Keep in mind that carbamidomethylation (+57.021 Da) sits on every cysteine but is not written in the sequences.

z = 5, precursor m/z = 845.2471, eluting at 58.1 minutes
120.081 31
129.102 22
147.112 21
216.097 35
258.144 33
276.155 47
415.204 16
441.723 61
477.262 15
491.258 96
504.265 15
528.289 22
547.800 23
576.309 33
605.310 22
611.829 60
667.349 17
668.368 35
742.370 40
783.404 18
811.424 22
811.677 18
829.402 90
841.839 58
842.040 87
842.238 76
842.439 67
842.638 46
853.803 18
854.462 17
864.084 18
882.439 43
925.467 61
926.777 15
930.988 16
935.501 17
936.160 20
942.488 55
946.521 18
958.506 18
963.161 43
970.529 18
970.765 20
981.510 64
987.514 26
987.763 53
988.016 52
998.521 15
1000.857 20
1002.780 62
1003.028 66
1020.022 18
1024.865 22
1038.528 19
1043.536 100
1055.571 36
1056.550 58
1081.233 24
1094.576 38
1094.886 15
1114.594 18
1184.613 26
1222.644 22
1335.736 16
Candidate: SQEGRPVQVIGALIGKQEGRNIEVMNSFELLSHTVEEK, probability 90%
Modified residues: none | Calculated mass: 4221.1852 Da | Mass error: +3.3 ppm | Share of listed intensity explained: 69% | Protein: COP9 signalosome complex subunit 6 (COPS6, Q7L5N1) | Protein positions: 60-97 | Neutral mass: 4221.199 Da | Residues whose order the peaks leave open: S1-Q2, E3-Q8, G15-V24, M25-N26, S27-F28, V35-E36
Peak identities: 147.112 y1, 276.155 y2, 504.265 y4, 605.310 y5, 742.370 y6, 829.402 y7, 415.204 y7 2+, 942.488 y8, 1055.571 y9, 528.289 y9 2+, 1184.613 y10, 925.467 y24 3+, 963.161 y25 3+, 1000.857 y26 3+, 1043.536 y28 3+, 1081.233 y29 3+, 216.097 b2, 882.439 b8, 441.723 b8 2+, 981.510 b9, 491.258 b9 2+, 547.800 b10 2+, 576.309 b11 2+, 1222.644 b12, 611.829 b12 2+, 1335.736 b13, 668.368 b13 2+, 853.803 b24 3+, 935.501 b26 3+, 1056.550 b29 3+, 129.102 y1-H2O, 258.144 y2-H2O, 841.839 precursor-NH3 5+, 120.081 imm. F, 842.040 precursor-NH3 5+ M+1, 842.238 precursor-NH3 5+ M+2, 842.439 precursor-NH3 5+ M+3

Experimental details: The specimen is from Homo sapiens. enzyme=trypsin. Fragmentation method: HCD.